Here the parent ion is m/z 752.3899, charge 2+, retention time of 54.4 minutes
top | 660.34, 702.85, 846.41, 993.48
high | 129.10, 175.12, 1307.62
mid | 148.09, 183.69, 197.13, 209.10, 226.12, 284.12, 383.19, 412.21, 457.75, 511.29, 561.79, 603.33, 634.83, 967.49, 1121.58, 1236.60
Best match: VPADKFWGAQTQR
Conf.: very strong, 99%
Alternatives: none
Mods: none; Monoisotopic mass: 1502.7630 Da; Precursor mass error: +1.5 ppm; Cleavages seen: 9 of 12; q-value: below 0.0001; Protein: Fumarate hydratase class II (fumC, A0ABM5M0W0)
Labelled peaks:
mz,ion
175.12,y1
197.13,b2
284.12,int(PAD)
383.19,b4
412.21,int(PADK)
511.29,b5
603.33,y5
660.34,y6
702.85,y12++
846.41,y7
993.48,y8
1121.58,y9
1236.60,y10
1307.62,y11

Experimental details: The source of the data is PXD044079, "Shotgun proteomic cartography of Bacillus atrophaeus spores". Species of origin: Bacillus atrophaeus ATCC 9372. Recorded for this sample: strain: ATCC 9372; material: spores; extract: SDS-PAGE single band, trypsin digest. The peptides result from digestion with trypsin. Analysis was carried out on Q Exactive HF.